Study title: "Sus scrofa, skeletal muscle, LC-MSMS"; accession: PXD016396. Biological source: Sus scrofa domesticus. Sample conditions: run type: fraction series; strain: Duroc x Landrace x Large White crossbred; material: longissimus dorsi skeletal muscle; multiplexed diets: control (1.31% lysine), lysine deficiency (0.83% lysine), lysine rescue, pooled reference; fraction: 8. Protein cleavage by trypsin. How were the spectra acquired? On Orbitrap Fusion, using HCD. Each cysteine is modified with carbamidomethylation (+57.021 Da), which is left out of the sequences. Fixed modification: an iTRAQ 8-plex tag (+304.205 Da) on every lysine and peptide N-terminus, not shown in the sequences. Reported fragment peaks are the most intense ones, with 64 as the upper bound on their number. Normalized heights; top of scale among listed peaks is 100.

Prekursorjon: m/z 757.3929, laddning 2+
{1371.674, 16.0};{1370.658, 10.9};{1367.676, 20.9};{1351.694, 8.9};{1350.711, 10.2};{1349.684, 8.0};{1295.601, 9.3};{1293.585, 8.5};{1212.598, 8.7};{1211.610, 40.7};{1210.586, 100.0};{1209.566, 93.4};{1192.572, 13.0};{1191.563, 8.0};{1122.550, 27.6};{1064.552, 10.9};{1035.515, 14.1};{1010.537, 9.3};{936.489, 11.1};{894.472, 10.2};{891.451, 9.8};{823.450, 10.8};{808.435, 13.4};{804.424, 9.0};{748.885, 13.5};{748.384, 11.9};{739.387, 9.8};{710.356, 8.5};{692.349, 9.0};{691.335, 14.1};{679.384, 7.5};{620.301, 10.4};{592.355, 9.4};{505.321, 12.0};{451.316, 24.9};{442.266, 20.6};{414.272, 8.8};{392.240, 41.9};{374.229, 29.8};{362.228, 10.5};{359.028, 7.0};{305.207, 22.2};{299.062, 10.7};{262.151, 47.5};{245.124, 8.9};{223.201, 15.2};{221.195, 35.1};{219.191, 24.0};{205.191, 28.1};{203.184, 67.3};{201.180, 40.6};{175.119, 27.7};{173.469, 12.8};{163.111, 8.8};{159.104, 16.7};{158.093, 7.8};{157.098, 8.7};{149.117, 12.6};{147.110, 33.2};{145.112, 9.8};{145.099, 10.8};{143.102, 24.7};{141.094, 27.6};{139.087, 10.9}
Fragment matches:
175.119: y1 +R
262.151: y2 +S
620.301: y6
691.335: y7 +A
804.424: y8 +L
891.451: y9 +S
1035.515: y11 +GS
1122.550: y12 +S
392.240: b1 +S
710.356: b5
823.450: b6 +L
894.472: b7 +A
158.093: y1-NH3
245.124: y2-NH3
692.349: b5-H2O
748.384: p-H2O^2
748.885: p-NH3^2
Likeliest peptide: SSGSSLAGTAESR, near certain, 99%
Modifications: only the fixed ones
Theoretical neutral mass: 1512.7687 Da
Error: +1.7 ppm
Explained intensity: 23%
Bonds covered: 8 of 12
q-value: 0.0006
Observed mass: 1512.771 Da
Residues whose order the peaks leave open: G3-S4, G8-E11